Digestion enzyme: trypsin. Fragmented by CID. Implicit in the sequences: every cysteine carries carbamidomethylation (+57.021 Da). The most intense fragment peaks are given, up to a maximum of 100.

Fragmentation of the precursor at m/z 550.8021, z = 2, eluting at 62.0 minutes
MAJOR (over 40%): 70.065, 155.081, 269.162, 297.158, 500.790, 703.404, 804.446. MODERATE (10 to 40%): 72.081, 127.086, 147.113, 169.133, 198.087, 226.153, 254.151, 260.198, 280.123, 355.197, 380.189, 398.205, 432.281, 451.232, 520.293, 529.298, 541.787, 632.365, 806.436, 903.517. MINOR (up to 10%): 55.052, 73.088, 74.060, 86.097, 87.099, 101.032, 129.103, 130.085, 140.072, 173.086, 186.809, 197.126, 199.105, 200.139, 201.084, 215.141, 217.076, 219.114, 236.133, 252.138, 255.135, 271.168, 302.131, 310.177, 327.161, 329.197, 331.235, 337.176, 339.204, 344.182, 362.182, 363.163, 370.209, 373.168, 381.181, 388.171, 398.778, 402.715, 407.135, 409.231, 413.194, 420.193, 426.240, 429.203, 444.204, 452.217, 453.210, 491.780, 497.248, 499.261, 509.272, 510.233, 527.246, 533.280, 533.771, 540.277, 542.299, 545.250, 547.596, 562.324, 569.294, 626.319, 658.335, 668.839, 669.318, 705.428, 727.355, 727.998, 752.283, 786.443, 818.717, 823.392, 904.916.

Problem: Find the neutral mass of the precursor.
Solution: (m/z − 1.00728) × 2 = 1099.590 Da.

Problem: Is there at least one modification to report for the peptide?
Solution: Modified: yes (carbamylation on the N-terminus).

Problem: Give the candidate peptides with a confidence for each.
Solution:
1. [+43.0058]-GPVTAAETAIK (confidence 90%)

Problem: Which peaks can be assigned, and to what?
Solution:
147.11: y1
260.20: y2
331.24: y3
432.28: y4
632.37: y6
703.40: y7
804.45: y8
903.52: y9
500.79: y10^2
198.09: b2
297.16: b3
398.21: b4
540.28: b6
669.32: b7
129.10: y1-H2O
130.09: y1-NH3
786.44: y8-H2O
491.78: y10-H2O^2
380.19: b4-H2O
451.23: b5-H2O
823.39: b9-H2O
269.16: a3
370.21: a4
541.79: prec-H2O^2
569.29: int PVTAAE
70.07: immonium P
72.08: immonium V
74.06: immonium T
86.10: immonium L/I